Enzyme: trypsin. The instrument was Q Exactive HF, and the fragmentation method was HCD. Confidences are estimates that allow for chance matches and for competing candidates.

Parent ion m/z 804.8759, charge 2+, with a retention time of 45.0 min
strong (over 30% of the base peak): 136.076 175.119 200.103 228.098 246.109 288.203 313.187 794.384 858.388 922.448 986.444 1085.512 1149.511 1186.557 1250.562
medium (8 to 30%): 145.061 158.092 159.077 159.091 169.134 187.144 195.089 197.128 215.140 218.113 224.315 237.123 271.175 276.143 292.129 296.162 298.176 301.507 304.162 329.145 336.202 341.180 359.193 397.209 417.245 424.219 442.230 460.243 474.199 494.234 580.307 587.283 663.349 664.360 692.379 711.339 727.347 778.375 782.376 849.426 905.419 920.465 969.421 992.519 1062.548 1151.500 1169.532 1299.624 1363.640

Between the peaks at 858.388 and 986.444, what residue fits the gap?
That is a gap of 128.056, so it matches glutamine (Q) (residue mass 128.059).

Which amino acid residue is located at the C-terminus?
Arginine, symbol R.

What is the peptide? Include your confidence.
SGTLTYQMM[Oxidation]YELR
Estimated confidence: 95%

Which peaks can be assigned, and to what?
- 136.076: imm. Y
- 145.061: b2
- 158.092: y1-NH3
- 159.077: GT internal
- 175.119: y1
- 187.144: TL-CO internal
- 197.128: TL-H2O internal
- 215.140: TL internal
- 218.113: a3
- 228.098: b3-H2O
- 246.109: b3
- 271.175: y2-NH3
- 288.203: y2
- 292.129: YQ internal
- 341.180: b4-H2O
- 359.193: b4
- 417.245: y3
- 442.230: b5-H2O
- 460.243: b5
- 580.307: y4
- 663.349: y5-CH4SO
- 727.347: y5
- 794.384: y6-CH4SO
- 858.388: y6
- 922.448: y7-CH4SO
- 969.421: y7-NH3
- 986.444: y7
- 1085.512: y8-CH4SO
- 1149.511: y8
- 1186.557: y9-CH4SO
- 1250.562: y9
- 1363.640: y10

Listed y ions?
y1, y2, y3, y4, y5, y6, y7, y8, y9 and y10.